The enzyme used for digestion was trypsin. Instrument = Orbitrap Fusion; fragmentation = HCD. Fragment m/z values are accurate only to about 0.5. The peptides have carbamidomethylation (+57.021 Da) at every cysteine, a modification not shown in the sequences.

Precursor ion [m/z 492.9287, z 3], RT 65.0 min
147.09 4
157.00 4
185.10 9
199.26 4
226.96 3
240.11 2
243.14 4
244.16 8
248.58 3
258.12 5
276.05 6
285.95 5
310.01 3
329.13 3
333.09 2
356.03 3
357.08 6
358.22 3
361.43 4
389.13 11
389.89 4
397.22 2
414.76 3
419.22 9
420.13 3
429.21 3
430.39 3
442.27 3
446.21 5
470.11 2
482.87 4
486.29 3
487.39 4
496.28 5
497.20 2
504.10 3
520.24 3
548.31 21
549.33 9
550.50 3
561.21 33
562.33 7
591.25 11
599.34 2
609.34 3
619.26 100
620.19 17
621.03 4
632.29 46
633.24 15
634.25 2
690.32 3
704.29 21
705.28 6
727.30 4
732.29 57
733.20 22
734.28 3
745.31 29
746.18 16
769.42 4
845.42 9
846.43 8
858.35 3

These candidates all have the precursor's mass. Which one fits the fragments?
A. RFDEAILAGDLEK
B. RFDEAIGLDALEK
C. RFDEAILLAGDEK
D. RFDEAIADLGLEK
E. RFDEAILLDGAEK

Option: A; peptide: RFDEAILAGDLEK. How many b and y ions does each candidate match? 15 for A, 10 for B, 11 for C, 11 for D and 11 for E.

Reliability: 99%
Peak annotations:
147.09	y1
258.12	y2-H2O
276.05	y2
389.13	y3
419.22	b3
420.13	b3 iso1
548.31	b4
549.33	b4 iso1
561.21	y5
562.33	y5 iso1
591.25	a5
619.26	b5
620.19	b5 iso1
632.29	y6
633.24	y6 iso1
704.29	a6
732.29	b6
733.20	b6 iso1
745.31	y7
746.18	y7 iso1
845.42	b7
858.35	y8